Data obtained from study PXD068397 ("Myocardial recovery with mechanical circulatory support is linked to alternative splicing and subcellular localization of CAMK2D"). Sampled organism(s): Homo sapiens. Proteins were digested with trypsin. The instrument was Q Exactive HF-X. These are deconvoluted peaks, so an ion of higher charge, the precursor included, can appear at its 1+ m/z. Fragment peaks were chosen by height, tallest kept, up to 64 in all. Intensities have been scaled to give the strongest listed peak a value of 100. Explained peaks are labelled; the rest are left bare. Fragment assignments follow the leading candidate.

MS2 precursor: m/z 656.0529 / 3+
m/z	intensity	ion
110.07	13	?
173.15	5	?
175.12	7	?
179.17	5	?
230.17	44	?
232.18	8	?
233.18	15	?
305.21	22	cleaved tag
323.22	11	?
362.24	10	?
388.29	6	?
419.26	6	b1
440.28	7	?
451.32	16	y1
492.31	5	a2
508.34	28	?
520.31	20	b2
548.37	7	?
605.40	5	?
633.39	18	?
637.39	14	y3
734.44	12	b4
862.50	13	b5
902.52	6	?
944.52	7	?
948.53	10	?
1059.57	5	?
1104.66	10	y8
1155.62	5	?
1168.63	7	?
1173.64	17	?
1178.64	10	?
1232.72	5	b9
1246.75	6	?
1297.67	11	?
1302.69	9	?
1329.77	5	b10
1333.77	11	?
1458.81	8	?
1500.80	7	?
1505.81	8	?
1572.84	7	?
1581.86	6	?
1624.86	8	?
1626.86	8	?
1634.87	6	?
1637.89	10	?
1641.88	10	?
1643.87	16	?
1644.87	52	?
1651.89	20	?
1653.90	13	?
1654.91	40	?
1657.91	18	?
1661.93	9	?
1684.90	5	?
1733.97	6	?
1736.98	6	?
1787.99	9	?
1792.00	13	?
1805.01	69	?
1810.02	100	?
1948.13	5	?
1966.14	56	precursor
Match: [TMTpro]-NTTLQILGSPGEK[TMTpro], 60%; alternatively other, 40%